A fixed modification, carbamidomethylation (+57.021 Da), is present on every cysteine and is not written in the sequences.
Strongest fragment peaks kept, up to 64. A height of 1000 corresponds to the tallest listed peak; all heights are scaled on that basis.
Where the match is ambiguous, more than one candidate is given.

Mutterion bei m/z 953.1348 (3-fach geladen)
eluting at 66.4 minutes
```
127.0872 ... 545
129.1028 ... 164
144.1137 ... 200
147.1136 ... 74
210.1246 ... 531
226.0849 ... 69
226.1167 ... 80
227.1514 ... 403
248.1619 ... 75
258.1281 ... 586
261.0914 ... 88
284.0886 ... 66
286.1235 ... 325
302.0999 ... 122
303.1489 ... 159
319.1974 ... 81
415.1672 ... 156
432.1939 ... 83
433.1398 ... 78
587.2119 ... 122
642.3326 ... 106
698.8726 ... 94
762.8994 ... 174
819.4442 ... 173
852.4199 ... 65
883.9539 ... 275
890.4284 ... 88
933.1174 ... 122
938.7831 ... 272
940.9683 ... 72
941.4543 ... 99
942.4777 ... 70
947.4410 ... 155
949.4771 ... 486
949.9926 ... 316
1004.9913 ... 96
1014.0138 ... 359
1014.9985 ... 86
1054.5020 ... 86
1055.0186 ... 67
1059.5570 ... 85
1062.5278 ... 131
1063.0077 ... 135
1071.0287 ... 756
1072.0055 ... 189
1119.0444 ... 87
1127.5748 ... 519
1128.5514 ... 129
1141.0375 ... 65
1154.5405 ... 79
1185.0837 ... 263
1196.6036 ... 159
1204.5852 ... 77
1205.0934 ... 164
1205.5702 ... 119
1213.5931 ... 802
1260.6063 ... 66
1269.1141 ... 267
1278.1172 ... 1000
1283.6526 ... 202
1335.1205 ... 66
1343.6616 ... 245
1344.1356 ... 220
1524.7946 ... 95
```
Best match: K(carb)MEGDLNEMEIQLSHANRQAAEATK
Estimated confidence: probable, 90%
Modifications: carbamylation on K1; Formula: C116H193N37O43S2; Bond coverage: 17 of 24; Protein match: Myosin-4-like (LOC110075058, A0ABM5FMB9); Taxon: Pogona vitticeps; Order taken from the database: K1-M2, S14-H15, A16-A21
Peaks accounted for: {"129.1028": "y1-H2O", "144.1137": "a1", "147.1136": "y1", "248.1619": "y2", "261.0914": "ME internal", "284.0886": "EGD-H2O internal", "286.1235": "b2-NH3", "302.0999": "EGD internal", "303.1489": "b2", "319.1974": "y3", "415.1672": "b3-NH3", "432.1939": "b3", "433.1398": "MEGD internal", "587.2119": "b5-NH3", "642.3326": "y12++", "698.8726": "y13++", "762.8994": "y14++", "819.4442": "y15++", "852.4199": "y23+++", "883.9539": "y16++", "940.9683": "y17-NH3++", "947.4410": "precursor-NH3+++", "949.4771": "y17++", "1004.9913": "y18-H2O++", "1014.0138": "y18++", "1059.5570": "y10", "1062.5278": "y19-NH3++", "1071.0287": "y19++", "1119.0444": "y20-NH3++", "1127.5748": "y20++", "1185.0837": "y21++", "1204.5852": "y22-H2O++", "1205.0934": "y22-NH3++", "1205.5702": "b21++", "1213.5931": "y22++", "1269.1141": "y23-H2O++", "1278.1172": "y23++", "1283.6526": "y12", "1335.1205": "y24-NH3++", "1524.7946": "y14"}

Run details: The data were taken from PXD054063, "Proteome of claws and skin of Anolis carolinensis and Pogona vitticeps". Organisms in this study: Anolis carolinensis and Pogona vitticeps. Sample conditions: material: back skin. The protease used was trypsin. Note that the data were acquired on Orbitrap Exploris 480 with HCD fragmentation.